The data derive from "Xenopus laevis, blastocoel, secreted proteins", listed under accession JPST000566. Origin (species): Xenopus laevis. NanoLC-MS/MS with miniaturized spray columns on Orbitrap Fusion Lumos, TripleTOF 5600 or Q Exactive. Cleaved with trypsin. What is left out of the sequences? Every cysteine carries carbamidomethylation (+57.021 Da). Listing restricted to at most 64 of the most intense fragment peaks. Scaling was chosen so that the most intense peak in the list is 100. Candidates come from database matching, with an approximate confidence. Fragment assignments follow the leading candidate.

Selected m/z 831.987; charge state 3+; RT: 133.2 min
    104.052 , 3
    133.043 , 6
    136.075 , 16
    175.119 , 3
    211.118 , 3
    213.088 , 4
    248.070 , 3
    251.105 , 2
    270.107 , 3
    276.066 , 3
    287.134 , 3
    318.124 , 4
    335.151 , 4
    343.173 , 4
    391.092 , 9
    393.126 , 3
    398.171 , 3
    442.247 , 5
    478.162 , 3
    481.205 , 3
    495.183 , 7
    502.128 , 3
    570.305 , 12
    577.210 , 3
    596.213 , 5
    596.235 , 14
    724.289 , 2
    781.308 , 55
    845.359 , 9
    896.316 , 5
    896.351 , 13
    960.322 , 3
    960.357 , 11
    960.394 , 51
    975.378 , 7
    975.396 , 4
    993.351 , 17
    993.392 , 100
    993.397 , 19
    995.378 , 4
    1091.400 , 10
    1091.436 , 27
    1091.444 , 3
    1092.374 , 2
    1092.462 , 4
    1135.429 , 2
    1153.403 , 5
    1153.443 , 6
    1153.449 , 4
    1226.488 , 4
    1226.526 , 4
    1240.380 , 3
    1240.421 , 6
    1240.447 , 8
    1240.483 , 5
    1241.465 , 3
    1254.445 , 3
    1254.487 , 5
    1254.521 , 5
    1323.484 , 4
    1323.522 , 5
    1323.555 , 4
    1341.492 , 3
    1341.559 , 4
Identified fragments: 175.119 (y1) | 335.151 (y2) | 495.183 (y3) | 596.235 (y4) | 724.289 (y5) | 781.308 (y6) | 896.351 (y7) | 993.392 (y8) | 1153.403 (y9) | 577.210 (y9²⁺) | 1240.447 (y10) | 343.173 (b3) | 442.247 (b4) | 570.305 (b5) | 845.359 (b7) | 960.394 (b8) | 1091.436 (b9) | 1254.487 (b10) | 1341.492 (b11) | 318.124 (y2-NH3) | 478.162 (y3-NH3) | 975.378 (y8-H2O) | 1135.429 (y9-H2O) | 211.118 (b2-NH3) | 1323.522 (b11-H2O) | 1226.488 (a10) | 213.088 (int(PD)) | 248.070 (int(SC)) | 251.105 (int(YS)) | 270.107 (int(PDG)) | 276.066 (int(CD)) | 287.134 (int(GQT)) | 391.092 (int(CDD)) | 398.171 (int(PDGQ)) | 104.052 (immonium M) | 133.043 (immonium C(cam)) | 136.075 (immonium Y) | 1241.465 (y10 iso1)
Hits:
  ARDVQCDDMYSCPDGQTCCR [confident, 99%]
PTMs: only the fixed ones | Molecular formula: C94H148N32O38S5 | Monoisotopic mass: 2492.9236 Da | Intensity explained: 75% | Bond coverage: 16 of 19 | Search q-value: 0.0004 | Protein's organism: Xenopus laevis